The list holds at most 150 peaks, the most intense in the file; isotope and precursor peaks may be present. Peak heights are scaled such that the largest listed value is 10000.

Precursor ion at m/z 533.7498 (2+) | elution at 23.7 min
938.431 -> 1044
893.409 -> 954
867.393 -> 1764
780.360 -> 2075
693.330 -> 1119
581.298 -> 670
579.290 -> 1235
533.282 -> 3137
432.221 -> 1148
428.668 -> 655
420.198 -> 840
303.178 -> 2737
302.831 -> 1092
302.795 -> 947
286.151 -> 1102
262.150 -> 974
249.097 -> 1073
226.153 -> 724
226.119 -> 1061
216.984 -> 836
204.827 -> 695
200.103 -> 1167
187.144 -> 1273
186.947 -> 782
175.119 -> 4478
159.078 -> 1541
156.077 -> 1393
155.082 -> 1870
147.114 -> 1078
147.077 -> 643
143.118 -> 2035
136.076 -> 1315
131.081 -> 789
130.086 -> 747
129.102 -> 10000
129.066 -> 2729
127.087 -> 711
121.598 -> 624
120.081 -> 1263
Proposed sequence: GAASSNFEQR
Estimated confidence: 99%
Modifications: none
Calculated mass: 1065.4839 Da
Mass error: +1.0 ppm
Residues whose order the peaks leave open: G1-A2
Ion assignments:
ion	m/z
immonium F	120.081
b2	129.066
y1	175.119
b3	200.103
y2-NH3	286.151
y2	303.178
y3	432.221
y4	579.290
y5	693.330
y6	780.360
y7	867.393
y8	938.431

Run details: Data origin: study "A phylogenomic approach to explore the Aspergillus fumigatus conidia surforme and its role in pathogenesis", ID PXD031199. Sample details: material: conidial surface peptides (trypsin shaving); medium: potato dextrose agar. Digest: trypsin. The instrument in this experiment was Q Exactive HF.